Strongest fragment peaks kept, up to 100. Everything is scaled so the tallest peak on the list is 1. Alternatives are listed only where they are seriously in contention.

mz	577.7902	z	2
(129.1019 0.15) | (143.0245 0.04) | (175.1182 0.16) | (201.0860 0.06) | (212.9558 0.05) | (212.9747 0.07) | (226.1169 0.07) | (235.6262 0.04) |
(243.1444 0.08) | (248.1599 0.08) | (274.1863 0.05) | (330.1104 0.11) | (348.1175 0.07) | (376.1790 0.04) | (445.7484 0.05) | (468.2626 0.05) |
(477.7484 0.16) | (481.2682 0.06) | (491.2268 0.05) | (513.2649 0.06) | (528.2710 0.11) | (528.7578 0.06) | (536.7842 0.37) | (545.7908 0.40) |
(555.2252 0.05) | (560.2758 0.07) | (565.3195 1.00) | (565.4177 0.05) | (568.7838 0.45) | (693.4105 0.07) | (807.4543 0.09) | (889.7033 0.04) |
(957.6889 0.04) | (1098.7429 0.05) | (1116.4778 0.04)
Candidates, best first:
* EAM(+15.99)NKPGHVR, probability 99%
Molecular formula: C47H79N17O15S
Precursor error: -0.3 ppm
Share of listed intensity explained: 67%
Bonds covered: 8 of 9
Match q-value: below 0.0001
Observed mass: 1153.566 Da
Annotation: y1+ at 175.12, y2+ at 274.19, y4+ at 468.26, y5+ at 565.32, y6+ at 693.41, y7+ at 807.45, y8++ at 477.75, y9++ at 513.26, b2+ at 201.09, b3+ at 348.12, y8-CH4SO++ at 445.75, y9-CH4SO++ at 481.27, b3-H2O+ at 330.11, precursor-CH4SO++ at 545.79, precursor-H2O++ at 568.78, internal NK at 243.14

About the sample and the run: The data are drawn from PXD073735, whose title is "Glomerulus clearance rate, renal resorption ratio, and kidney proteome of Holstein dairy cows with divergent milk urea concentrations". The sample was taken from Bos taurus. Recorded for this sample: strain: German Holstein; material: kidney cortex and medulla; medium: total mixed ration, 15% crude protein. For digestion, trypsin was used. Which instrument? Q Exactive HF.